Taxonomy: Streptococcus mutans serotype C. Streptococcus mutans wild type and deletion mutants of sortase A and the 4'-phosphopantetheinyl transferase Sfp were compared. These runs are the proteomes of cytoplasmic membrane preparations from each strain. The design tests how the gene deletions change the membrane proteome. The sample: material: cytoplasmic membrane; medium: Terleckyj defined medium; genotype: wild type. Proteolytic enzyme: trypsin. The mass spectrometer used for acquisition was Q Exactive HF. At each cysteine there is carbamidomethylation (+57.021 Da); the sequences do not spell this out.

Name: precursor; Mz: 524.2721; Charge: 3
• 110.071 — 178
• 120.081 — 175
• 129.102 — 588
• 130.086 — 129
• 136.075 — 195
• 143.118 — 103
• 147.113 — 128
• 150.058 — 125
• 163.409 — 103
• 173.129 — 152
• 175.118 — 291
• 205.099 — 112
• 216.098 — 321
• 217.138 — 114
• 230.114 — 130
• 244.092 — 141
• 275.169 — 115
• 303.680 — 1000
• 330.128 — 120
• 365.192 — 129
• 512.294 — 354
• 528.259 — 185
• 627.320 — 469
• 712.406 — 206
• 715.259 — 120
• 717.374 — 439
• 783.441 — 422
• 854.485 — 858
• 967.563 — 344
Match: NEGATMLAASIHLSR [high, 99%]
Mods: none
Calculated monoisotopic mass: 1569.7933 Da
Intensity explained: 42%
Observed mass: 1569.794 Da
Order not fixed by the main ion series: N1-E2, G3-M6, S10-I11, H12-S14
Ions assigned:
854.485: y8
783.441: y7
512.294: y4
967.563: y9
216.098: a2
175.118: y1
712.406: y6
110.071: Imm-H
244.092: b2
230.114: internal GAT